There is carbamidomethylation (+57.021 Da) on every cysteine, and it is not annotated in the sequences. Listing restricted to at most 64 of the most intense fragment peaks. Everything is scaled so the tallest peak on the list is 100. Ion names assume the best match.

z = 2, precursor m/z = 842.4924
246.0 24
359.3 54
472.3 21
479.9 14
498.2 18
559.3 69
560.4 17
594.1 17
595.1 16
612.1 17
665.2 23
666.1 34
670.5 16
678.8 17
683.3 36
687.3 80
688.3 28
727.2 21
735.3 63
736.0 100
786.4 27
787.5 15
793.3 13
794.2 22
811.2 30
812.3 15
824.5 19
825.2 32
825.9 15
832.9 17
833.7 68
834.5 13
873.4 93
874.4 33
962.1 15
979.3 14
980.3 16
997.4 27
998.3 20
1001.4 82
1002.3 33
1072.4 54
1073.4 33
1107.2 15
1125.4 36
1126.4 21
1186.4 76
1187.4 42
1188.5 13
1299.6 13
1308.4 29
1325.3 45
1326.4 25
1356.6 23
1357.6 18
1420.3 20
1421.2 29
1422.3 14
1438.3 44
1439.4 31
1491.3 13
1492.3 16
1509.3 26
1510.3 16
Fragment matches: y8 873.4 | y9 1001.4 | y6 687.3 | y11 1186.4 | y5 559.3 | p-H2O^2 833.7 | y14^2 735.3 | y3 359.3 | y10 1072.4 | y11 isotope 1187.4 | b7 683.3 | b11 1125.4 | b7-NH3 666.1 | y8 isotope 874.4 | y10 isotope 1073.4 | y9 isotope 1002.3 | b8 811.2 | y6 isotope 688.3 | y7 786.4 | b10 997.4 | y2 246.0 | b7-H2O 665.2 | y13 1356.6 | b8-NH3 794.2 | y4 472.3 | b11 isotope 1126.4 | b10 isotope 998.3 | y13 isotope 1357.6 | b5 498.2 | b6 612.1 | y13^2 678.8 | b6-H2O 594.1 | y5 isotope 560.4 | b10-NH3 980.3 | b8 isotope 812.3 | y7 isotope 787.5 | b10-H2O 979.3 | y12 1299.6 | b8-H2O 793.3
Proposed peptide: TLLGLNAQSVQSLLAR
Confidence: 99%
PTMs: none
Molecular formula: C73H130N22O23
Calculated monoisotopic mass: 1682.9679 Da
Bonds covered: 13 of 15
Precursor neutral mass: 1682.970 Da
Residues the ladder does not order: T1-L2, A15-R16

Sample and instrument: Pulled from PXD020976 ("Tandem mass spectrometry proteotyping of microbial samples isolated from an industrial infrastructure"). Microbial isolates from water of two industrial radionuclide storage pools were cultured and identified by tandem mass spectrometry proteotyping (phylopeptidomics). Each isolate proteome was analysed to determine its taxonomy, with no experimental comparison between conditions. The enzyme used for digestion was trypsin. Instrument of acquisition: LTQ Orbitrap. Expect fragment mass errors of up to 0.5 m/z.